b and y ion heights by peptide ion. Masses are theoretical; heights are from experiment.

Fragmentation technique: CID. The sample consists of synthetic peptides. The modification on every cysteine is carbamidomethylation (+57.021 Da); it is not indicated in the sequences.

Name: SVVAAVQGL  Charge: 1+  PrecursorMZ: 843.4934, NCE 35
286.1761 [4] = b3;
317.1819 [6] = y3;
357.2133 [4] = b4;
416.2504 [12] = y4;
428.2504 [37] = b5;
487.2875 [8] = y5;
527.3188 [100] = b6;
558.3246 [17] = y6;
655.3774 [57] = b7;
657.3930 [20] = y7;
712.3988 [50] = b8;
756.4614 [1] = y8

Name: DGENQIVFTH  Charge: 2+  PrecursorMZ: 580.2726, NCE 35
173.0557 [1] = b2;
257.1244 [9] = y2;
302.0983 [6] = b3;
308.6763 [2] = y5++;
372.7056 [8] = y6++;
404.1928 [100] = y3;
416.1412 [9] = b4;
429.7271 [7] = y7++;
494.2484 [7] = y8++;
503.2613 [77] = y4;
522.7591 [16] = y9++;
544.1998 [56] = b5;
616.3453 [54] = y5;
657.2839 [29] = b6;
744.4039 [16] = y6;
756.3522 [68] = b7;
858.4468 [26] = y7;
903.4207 [7] = b8;
987.4894 [3] = y8;
1004.4683 [4] = b9

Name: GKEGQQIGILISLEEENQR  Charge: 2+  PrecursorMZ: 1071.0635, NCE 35
372.1878 [2] = b4;
417.2205 [11] = y3;
456.2509 [2] = b9++;
500.2463 [4] = b5;
546.2631 [9] = y4;
612.8510 [3] = b12++;
628.3049 [9] = b6;
672.3619 [2] = y11++;
675.3057 [18] = y5;
741.3890 [23] = b7;
757.4147 [2] = y13++;
798.4105 [6] = b8;
804.3483 [20] = y6;
821.4440 [2] = y14++;
885.4733 [2] = y15++;
911.4945 [31] = b9;
913.9839 [3] = y16++;
917.4323 [22] = y7;
919.9783 [6] = b17++;
978.5052 [6] = y17++;
984.0076 [3] = b18++;
1004.4644 [94] = y8;
1024.5786 [23] = b10;
1042.5527 [6] = y18++;
1117.5483 [39] = y9;
1137.6626 [37] = b11;
1224.6947 [7] = b12;
1230.6324 [75] = y10;
1337.7787 [10] = b13;
1343.7166 [10] = y11;
1400.7380 [100] = y12;
1466.8213 [12] = b14;
1513.8220 [25] = y13;
1595.8639 [6] = b15;
1641.8806 [13] = y14;
1724.9065 [8] = b16;
1826.9607 [5] = y16;
1838.9495 [1] = b17;
1967.0081 [3] = b18